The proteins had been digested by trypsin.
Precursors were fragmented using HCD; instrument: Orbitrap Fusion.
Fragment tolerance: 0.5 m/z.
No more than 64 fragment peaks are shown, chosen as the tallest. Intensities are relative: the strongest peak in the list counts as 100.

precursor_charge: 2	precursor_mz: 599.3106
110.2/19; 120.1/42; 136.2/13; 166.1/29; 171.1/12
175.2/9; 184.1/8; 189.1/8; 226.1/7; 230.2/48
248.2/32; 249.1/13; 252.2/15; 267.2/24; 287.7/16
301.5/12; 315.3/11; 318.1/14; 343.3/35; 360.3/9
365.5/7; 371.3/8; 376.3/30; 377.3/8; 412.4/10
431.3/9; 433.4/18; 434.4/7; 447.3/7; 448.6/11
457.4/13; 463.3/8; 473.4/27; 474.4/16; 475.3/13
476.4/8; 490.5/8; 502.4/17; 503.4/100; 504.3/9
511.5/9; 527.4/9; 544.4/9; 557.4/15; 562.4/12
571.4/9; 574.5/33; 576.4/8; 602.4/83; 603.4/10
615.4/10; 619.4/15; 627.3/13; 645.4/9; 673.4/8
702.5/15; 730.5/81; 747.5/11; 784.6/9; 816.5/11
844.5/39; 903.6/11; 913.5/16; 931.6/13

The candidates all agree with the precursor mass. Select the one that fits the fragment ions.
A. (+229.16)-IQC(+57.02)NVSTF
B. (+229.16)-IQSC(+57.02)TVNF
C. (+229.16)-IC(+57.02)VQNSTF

C fits best.

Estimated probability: 99%
Matched peaks: 166.1 is y1+ | 267.2 is y2+ | 343.3 is b1+ | 503.4 is b2+ | 602.4 is b3+ | 730.5 is b4+ | 844.5 is b5+ | 931.6 is b6+ | 913.5 is b6-H2O+ | 315.3 is a1+ | 574.5 is a3+ | 702.5 is a4+ | 816.5 is a5+ | 903.6 is a6+ | 120.1 is imm. F | 504.3 is b2+ isotope | 603.4 is b3+ isotope